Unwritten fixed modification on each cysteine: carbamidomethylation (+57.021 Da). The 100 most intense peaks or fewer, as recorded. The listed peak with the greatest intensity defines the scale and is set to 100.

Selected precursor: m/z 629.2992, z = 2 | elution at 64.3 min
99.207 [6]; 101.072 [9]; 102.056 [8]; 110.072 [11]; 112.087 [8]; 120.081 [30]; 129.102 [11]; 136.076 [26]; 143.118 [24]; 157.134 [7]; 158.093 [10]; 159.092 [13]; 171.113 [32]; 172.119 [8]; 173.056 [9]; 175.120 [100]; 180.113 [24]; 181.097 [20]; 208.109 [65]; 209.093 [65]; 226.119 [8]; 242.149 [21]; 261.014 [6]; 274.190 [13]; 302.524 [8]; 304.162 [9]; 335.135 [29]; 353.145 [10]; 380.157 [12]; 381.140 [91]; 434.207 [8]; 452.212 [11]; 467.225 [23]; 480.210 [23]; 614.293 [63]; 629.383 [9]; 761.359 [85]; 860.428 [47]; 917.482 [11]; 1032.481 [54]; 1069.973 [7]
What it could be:
  QPGDVFFYER	0.99
Modifications: none
Chemical formula: C59H80N14O17
Precursor error: +1.0 ppm
Bonds covered: 7 of 9
Neutral mass: 1256.584 Da
Interpreted peaks:
175.120,y1
304.162,y2
467.225,y3
614.293,y4
761.359,y5
860.428,y6
1032.481,y8
226.119,b2
158.093,y1-NH3
208.109,b2-H2O
209.093,b2-NH3
380.157,b4-H2O
381.140,b4-NH3
480.210,b5-NH3
101.072,a1
173.056,int(GD)
102.056,immonium E
112.087,immonium R-NH3
120.081,immonium F
136.076,immonium Y

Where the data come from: In terms of species, the sample is from Microbacterium sp. Conditions of this sample: strain: HG3. The protease used was trypsin. These spectra were measured on Q Exactive HF.